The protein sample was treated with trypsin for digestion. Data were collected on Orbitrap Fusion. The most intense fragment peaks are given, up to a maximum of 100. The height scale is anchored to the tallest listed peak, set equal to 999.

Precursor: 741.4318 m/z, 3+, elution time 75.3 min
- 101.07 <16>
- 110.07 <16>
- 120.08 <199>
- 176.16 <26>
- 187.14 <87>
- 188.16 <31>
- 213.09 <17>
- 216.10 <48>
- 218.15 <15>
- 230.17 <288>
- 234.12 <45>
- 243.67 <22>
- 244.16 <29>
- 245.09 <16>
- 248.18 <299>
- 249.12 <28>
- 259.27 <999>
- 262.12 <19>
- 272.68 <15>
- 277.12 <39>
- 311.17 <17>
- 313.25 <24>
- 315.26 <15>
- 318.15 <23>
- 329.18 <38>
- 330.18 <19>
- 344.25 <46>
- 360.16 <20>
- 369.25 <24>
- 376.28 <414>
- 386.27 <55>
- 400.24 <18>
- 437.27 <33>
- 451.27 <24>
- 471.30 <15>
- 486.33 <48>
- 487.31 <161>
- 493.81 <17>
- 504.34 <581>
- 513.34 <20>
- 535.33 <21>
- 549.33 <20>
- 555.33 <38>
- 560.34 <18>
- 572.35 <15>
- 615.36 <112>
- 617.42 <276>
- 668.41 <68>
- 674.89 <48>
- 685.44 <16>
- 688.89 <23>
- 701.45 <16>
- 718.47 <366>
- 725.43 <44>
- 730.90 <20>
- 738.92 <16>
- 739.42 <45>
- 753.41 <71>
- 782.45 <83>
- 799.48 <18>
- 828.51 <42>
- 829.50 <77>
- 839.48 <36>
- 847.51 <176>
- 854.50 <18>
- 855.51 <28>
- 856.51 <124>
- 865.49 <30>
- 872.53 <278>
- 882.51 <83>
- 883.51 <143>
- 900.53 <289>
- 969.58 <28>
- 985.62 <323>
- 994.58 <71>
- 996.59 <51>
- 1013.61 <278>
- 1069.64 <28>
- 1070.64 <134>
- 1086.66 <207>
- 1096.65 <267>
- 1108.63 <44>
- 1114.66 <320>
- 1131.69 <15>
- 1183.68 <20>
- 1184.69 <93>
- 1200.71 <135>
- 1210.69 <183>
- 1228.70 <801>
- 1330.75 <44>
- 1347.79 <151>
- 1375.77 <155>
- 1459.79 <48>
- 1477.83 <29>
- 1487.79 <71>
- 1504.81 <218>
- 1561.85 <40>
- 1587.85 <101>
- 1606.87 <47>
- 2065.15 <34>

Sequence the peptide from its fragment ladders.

Neutral precursor mass: 2221.274 Da, from m/z 741.4318 at charge 3+.

y fragments, read from the C-terminus, starting with one water and one proton (19.018):
y1 376.28: +357.26 = K(+229.16)
y2 504.34: +128.06 = Q
y3 617.42: +113.08 = L/I
y4 718.47: +101.05 = T
y5 847.51: +129.04 = E
y6 994.58: +147.07 = F
y7 1108.63: +114.05 = N
Gap from the last y ion to MH+: 1113.65 = a gap, not read here

Series: b; read from: N-terminus; start: a proton (1.007):
b1 386.27: +385.26 = R with the terminal +229.16
b2 572.35: +186.08 = W
b3 685.44: +113.09 = L/I
b ion 799.48: +114.04 = a mass that would fit N, or G + G
b ion 900.53: +101.05 = T
b ion 1013.61: +113.08 = L/I
b ion 1114.66: +101.05 = T
b ion 1228.70: +114.04 = N
b ion 1375.77: +147.07 = F
b ion 1504.81: +129.04 = E

These singly charged ions give only part of the sequence: [TMT6plex]-RWL(114.04 Da)TLTNFETLQK[TMT6plex]. Mass does not tell L from I, so L stands for either.

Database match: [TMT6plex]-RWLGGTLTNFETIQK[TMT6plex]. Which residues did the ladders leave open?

114.04: GG, 114.043 by calculation
Total: 2221.262 Da calculated, 2221.274 Da from the precursor.

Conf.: near certain
Peak annotations:
101.07 immonium Q
120.08 immonium F
216.10 int(TN)
230.17 intact tag
234.12 int(NF-CO)
244.16 y2-NH3 2+
249.12 int(FE-CO)
262.12 int(NF)
277.12 int(FE)
311.17 int(LTN-H2O)
329.18 int(LTN)
376.28 y1
386.27 b1
400.24 b5 2+
486.33 y2-H2O
487.31 y2-NH3
504.34 y2
555.33 b2-NH3
572.35 b2
617.42 y3
668.41 b3-NH3
685.44 b3
701.45 y4-NH3
718.47 y4
725.43 b4-NH3
782.45 b5-NH3
799.48 b5
829.50 y5-H2O
847.51 y5
872.53 a6
882.51 b6-H2O
883.51 b6-NH3
900.53 b6
985.62 a7
994.58 y6
996.59 b7-NH3
1013.61 b7
1086.66 a8
1096.65 b8-H2O
1108.63 y7
1114.66 b8
1200.71 a9
1210.69 b9-H2O
1228.70 b9
1347.79 a10
1375.77 b10
1487.79 b11-NH3
1504.81 b11
1587.85 b12-H2O